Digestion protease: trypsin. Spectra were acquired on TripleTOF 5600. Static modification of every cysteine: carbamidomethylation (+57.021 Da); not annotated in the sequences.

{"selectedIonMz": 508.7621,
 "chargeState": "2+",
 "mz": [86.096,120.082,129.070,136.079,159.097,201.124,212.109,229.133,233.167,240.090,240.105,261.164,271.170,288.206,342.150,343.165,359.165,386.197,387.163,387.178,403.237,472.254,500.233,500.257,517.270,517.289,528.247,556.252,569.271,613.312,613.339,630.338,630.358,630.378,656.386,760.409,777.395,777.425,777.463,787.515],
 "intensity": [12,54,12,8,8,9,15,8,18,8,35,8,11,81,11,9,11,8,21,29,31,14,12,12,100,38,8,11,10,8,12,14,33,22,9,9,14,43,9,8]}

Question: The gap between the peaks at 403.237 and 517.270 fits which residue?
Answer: Observed 114.033, residue mass 114.043, matched to asparagine (N).

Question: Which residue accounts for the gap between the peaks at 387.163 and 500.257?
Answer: A gap of 113.094 fits leucine or isoleucine (L/I), residue mass 113.084.

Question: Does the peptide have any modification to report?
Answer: Yes. On the peptide: cyclisation to pyroglutamate on the N-terminus.

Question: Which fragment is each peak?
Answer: 288.206: y2 +LR; 403.237: y3 +D; 517.270: y4 +N; 630.358: y5 +L; 777.425: y6 +F; 387.163: b3 +(pyro)-QQF; 500.257: b4 +L; 386.197: y3-NH3; 613.339: y5-NH3; 760.409: y6-NH3; 359.165: a3; 472.254: a4; 343.165: internal LND; 86.096: imm L/I; 120.082: imm F

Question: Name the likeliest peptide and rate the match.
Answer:
#1 (pyro)-QQFLNDLR | 0.99